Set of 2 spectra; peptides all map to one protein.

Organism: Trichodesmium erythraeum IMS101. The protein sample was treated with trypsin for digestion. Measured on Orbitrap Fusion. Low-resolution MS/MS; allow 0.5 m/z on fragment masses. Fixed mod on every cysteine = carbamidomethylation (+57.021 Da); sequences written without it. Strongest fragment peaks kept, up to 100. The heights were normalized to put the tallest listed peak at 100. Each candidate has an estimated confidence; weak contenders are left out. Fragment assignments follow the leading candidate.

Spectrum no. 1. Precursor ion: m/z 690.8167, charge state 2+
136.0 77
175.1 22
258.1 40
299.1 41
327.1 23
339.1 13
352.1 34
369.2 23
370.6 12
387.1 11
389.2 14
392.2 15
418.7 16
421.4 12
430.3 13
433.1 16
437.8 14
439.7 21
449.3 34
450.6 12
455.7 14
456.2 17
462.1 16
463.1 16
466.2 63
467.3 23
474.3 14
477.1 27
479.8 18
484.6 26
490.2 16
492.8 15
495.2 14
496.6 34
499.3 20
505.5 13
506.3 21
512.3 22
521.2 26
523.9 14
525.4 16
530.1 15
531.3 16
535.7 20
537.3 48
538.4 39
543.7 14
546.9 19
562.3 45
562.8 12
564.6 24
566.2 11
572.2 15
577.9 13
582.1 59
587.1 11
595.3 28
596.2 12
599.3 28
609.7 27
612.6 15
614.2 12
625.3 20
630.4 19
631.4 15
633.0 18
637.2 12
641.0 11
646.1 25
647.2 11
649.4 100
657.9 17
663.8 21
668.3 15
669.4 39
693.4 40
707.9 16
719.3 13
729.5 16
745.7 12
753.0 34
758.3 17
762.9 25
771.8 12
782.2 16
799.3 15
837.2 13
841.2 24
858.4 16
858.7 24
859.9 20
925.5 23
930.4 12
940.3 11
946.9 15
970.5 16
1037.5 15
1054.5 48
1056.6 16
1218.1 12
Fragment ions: 175.1 y1 +R, 369.2 y3 +PP, 466.2 y4 +P, 537.3 y5 +A, 668.3 y6 +M, 925.5 y8 +QE, 1054.5 y9 +E, 327.1 b2 +YY, 456.2 b3 +E, 566.2 b4-H2O, 299.1 a2, 467.3 y4 isotope
Putative peptide: YYEQEMAPPPR
Probability correct: 0.99
Other possibilities: nothing close

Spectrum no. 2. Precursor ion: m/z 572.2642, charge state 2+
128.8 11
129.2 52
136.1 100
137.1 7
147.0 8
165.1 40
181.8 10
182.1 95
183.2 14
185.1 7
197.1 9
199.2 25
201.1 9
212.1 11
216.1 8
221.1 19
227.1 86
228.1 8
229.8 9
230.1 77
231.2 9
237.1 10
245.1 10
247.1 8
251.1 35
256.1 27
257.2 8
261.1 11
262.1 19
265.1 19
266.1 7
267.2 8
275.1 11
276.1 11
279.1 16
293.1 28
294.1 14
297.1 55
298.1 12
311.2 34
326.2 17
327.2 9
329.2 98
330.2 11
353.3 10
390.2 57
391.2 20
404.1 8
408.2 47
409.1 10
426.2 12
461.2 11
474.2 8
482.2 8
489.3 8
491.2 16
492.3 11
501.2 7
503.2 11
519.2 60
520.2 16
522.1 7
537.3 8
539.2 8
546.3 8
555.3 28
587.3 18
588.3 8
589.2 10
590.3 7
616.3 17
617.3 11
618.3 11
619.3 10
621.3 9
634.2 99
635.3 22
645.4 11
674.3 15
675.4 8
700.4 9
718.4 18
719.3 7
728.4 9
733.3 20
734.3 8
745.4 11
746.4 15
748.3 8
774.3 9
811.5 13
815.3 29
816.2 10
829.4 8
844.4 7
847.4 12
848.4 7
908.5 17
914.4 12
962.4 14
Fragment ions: 182.1 y1 +Y, 297.1 y2 +D, 589.2 y4 +YE, 815.3 y6 +PE, 914.4 y7 +V, 230.1 b2 +TK, 329.2 b3 +V, 555.3 b5 +PE, 718.4 b6 +Y, 847.4 b7 +E, 962.4 b8 +D, 279.1 y2-H2O, 212.1 b2-H2O, 311.2 b3-H2O, 537.3 b5-H2O, 700.4 b6-H2O, 829.4 b7-H2O, 408.2 y3-H2O or b4-H2O, 426.2 y3 or b4, 136.1 Y immonium, 719.3 b6 isotope, 816.2 y6 isotope, 848.4 b7 isotope
Putative peptide: TKVPEYEDY
Probability correct: 0.99
Other possibilities: nothing close

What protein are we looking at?
PRC-barrel (Tery_1550, Q115J4).

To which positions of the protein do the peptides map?
YYEQEMAPPPR (249-259), TKVPEYEDY (370-378).

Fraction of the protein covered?
Out of 378 residues, 20; that is 5%.